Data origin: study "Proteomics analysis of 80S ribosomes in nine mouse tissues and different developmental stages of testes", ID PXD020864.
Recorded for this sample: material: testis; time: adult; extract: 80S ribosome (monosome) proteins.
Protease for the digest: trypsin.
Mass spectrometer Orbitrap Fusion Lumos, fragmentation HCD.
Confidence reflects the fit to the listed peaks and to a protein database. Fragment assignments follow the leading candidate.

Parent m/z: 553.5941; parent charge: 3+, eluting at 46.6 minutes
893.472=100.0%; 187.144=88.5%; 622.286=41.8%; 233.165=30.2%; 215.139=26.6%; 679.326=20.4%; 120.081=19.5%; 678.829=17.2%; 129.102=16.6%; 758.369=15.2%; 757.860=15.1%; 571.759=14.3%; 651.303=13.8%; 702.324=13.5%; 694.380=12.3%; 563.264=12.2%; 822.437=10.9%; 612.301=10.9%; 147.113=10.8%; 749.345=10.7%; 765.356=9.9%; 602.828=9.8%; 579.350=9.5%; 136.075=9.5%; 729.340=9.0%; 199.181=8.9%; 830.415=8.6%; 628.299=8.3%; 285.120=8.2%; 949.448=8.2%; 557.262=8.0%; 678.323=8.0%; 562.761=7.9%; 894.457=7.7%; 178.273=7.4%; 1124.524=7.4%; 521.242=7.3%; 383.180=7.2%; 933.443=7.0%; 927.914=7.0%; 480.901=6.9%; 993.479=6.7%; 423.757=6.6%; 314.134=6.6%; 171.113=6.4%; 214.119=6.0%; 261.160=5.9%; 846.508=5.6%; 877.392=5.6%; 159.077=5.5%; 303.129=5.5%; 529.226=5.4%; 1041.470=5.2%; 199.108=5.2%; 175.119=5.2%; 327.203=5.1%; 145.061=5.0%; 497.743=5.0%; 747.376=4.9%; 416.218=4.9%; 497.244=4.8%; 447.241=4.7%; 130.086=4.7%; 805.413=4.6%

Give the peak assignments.
mz,ion
175.119,y(1) +R
557.262,y(4) +HNM
628.299,y(5) +A
765.356,y(6) +H
383.180,y(6)(2+)
1041.470,y(8) +FE
521.242,y(8)(2+)
571.759,y(9)(2+) +T
622.286,y(10)(2+) +T
678.829,y(11)(2+) +I
729.340,y(12)(2+) +T
757.860,y(13)(2+) +G
145.061,b(1) +[+43.0058]-T
303.129,b(3) +GT
416.218,b(4) +I
1124.524,y(9)-H2O
562.761,y(9)-H2O(2+)
749.345,y(13)-NH3(2+)
285.120,b(3)-H2O
747.376,b(7)-H2O
120.081,Imm-F
679.326,y(11)(2+) 13C
758.369,y(13)(2+) 13C

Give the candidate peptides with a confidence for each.
[+43.0058]-TGTITTFEHAHNMR 85%

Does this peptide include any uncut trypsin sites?
None present.

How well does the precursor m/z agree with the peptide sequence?
The error is -1.6 ppm relative to the theoretical m/z of 553.5950.

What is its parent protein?
Elongation factor 2 (Eef2, P58252), residues 482 to 495.

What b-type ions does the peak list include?
b1, b3 and b4.